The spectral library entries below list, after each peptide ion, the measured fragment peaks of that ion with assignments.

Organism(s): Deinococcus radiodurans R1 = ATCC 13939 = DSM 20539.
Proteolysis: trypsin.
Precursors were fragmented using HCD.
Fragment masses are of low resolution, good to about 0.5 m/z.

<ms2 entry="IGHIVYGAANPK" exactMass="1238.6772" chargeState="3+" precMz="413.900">
<moz>129.13 130.15 136.12 147.11 157.26 158.20 169.22 171.21 175.15 185.19 195.14 197.23 199.21 244.25 245.23 246.69 284.27 308.27 356.30 357.24 373.25 407.19 421.32 427.32 429.30 444.31 445.42 469.38 517.37 520.42 543.45 544.42 557.36 567.39 609.50 616.51 642.49 643.42 713.51 720.48</moz>
<height>20 9 50 12 85 11 9 25 15 56 16 10 19 54 13 11 13 47 16 13 36 9 11 13 12 66 11 9 11 12 81 19 37 10 8 11 100 27 11 16</height>
<assignment>"y1-H2O" "" "imm. Y" "y1" "" "" "" "b2" "" "" "" "" "" "y2" "" "" "" "b3" "" "" "" "" "b4" "" "y4" "" "" "" "" "b5" "" "" "y6" "" "" "" "" "" "" "y7"</assignment>
</ms2>
Est. probability: 99%

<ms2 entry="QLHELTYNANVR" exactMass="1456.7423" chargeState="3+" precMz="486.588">
<moz>129.14 130.11 136.15 143.21 147.15 175.23 185.29 186.24 187.19 215.24 246.18 249.15 274.20 286.27 294.41 308.24 343.85 353.39 361.29 362.24 388.26 404.24 459.36 463.22 468.32 469.31 491.31 508.20 556.39 573.42 574.43 584.47 603.45 604.45 621.45 686.51 687.49 719.46 722.54 736.49</moz>
<height>27 14 98 19 27 29 18 21 28 21 18 15 19 16 14 16 19 15 14 17 26 20 60 17 31 23 31 14 38 100 41 18 17 20 21 21 37 14 25 26</height>
<assignment>"" "" "imm. Y" "" "" "y1" "" "" "" "" "" "" "y2" "" "" "" "" "" "b3-H2O" "" "y3" "" "y4" "" "" "" "b4-NH3 or b8-H2O²⁺" "" "y5-NH3" "y5" "y5+i" "" "b5-H2O" "b5-NH3" "b5" "" "" "y6-NH3" "b6" "y6"</assignment>
</ms2>
Est. probability: 99%

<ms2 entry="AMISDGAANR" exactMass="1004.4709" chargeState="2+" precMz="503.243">
<moz>104.18 110.14 127.10 129.15 130.19 136.12 152.05 171.18 173.21 175.14 183.15 187.17 201.22 203.10 217.25 239.16 244.17 272.23 281.18 299.18 360.25 361.26 381.19 402.19 415.16 431.51 471.30 485.34 488.28 489.27 494.54 545.37 603.36 690.47 691.40 733.48 803.56 804.50 805.54 836.47</moz>
<height>5 7 27 11 11 6 8 6 17 69 15 6 24 47 7 7 7 7 5 7 6 6 6 6 9 6 5 11 46 7 6 6 27 100 15 7 56 15 13 6</height>
<assignment>"imm. M" "" "" "" "" "" "" "" "" "y1 or a2" "" "" "" "b2" "" "" "" "y2-NH3" "" "b3-NH3" "y3" "" "" "y8²⁺" "" "" "y5-NH3" "" "y5" "y5+i" "" "" "y6" "y7" "y7+i" "" "y8" "y8+i" "" ""</assignment>
</ms2>
Est. probability: 99%